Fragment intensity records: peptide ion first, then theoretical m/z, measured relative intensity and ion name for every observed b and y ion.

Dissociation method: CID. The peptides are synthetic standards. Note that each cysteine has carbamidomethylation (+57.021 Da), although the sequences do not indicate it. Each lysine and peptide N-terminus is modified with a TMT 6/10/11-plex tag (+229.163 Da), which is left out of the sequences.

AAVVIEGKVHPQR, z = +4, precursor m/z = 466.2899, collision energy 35
570.381: 100 b4
646.885: 94 y9²⁺
590.343: 91 y8²⁺
400.230: 65 y3
663.431: 60 b9²⁺
525.822: 55 y7²⁺
431.593: 53 y9³⁺
350.884: 50 y7³⁺
471.313: 39 b3
488.310: 35 b10³⁺
613.897: 33 b8²⁺
372.244: 22 b2
683.465: 18 b5
393.898: 17 y8³⁺
537.289: 16 y4
696.420: 9 y10²⁺
563.347: 8 b12³⁺
812.508: 8 b6
636.358: 7 y5
175.119: 6 y1
497.311: 6 y6²⁺
731.961: 6 b10²⁺
269.148: 5 y4²⁺
497.638: 5 y11³⁺
200.619: 3 y3²⁺
521.317: 3 y12³⁺
301.207: 2 b1
303.178: 2 y2
318.682: 1 y5²⁺
331.877: 1 y6³⁺
520.661: 1 b11³⁺

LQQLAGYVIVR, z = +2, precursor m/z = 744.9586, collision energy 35
1146.663: 100 y10
777.462: 72 y7
840.514: 72 b6
1102.646: 68 b8
599.371: 63 b3
1003.577: 62 b7
1018.604: 60 y9
712.456: 59 b4
890.546: 54 y8
343.254: 46 b1
471.313: 45 b2
706.425: 45 y6
783.493: 43 b5
1215.730: 41 b9
1314.798: 38 b10
486.340: 9 y4
387.271: 7 y3
649.403: 7 y5
274.187: 4 y2
353.716: 2 y6²⁺

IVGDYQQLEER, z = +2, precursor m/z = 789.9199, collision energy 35
965.469: 100 y7
614.371: 98 b4
1236.585: 52 y10
1137.517: 37 y9
1275.678: 31 b9
343.254: 23 b1
442.323: 19 b2
304.162: 15 y2
1404.721: 15 b10
1033.552: 14 b7
905.493: 12 b6
1146.636: 10 b8
777.434: 8 b5
1080.496: 7 y8
499.344: 6 b3
546.288: 4 y4
674.347: 4 y5
802.405: 3 y6
433.204: 2 y3